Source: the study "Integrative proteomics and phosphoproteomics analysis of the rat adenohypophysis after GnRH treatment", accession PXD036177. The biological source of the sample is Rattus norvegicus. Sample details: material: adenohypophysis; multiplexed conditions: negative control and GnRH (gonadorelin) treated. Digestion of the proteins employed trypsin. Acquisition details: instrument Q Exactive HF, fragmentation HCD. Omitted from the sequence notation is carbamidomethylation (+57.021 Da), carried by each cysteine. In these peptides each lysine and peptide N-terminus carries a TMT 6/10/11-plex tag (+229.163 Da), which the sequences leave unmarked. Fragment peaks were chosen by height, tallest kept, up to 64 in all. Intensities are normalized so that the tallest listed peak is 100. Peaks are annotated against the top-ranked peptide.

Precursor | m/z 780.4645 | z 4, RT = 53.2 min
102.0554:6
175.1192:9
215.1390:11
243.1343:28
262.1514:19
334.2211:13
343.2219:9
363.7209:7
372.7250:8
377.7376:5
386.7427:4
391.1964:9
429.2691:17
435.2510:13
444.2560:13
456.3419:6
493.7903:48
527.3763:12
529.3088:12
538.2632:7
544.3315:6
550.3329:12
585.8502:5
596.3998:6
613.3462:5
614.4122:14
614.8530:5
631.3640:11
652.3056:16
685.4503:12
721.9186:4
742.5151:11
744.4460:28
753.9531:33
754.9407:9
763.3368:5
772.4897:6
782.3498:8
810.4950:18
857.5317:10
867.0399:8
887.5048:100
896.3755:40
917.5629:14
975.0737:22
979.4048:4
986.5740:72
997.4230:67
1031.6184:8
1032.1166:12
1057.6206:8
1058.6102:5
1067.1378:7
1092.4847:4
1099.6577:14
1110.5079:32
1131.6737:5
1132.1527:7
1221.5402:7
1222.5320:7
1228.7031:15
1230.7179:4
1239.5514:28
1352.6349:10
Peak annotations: 175.1192 (y1); 742.5151 (y4); 753.9531 (y11(2+)); 810.4950 (y12(2+)); 867.0399 (y13(2+)); 917.5629 (y14(2+)); 975.0737 (y15(2+)); 1031.6184 (y16(2+)); 1067.1378 (y17(2+)); 544.3315 (b4); 631.3640 (b5); 744.4460 (b6); 857.5317 (b7); 986.5740 (b8); 1057.6206 (b9); 613.3462 (b5-18); 102.0554 (immonium E); 1032.1166 (y16(2+) M+1)
First choice: ASGVSLLEALDTILPPTRPTDKPLR (prob. 99%)
Modifications: only the fixed ones
Calculated mass: 3117.8167 Da
Precursor error: +3.9 ppm
Matched intensity: 30%
Bond coverage: 13 of 24
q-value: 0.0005
Specificity: one end was not made by the enzyme
Order taken from the database: A1-V4, P15-D21, K22-L24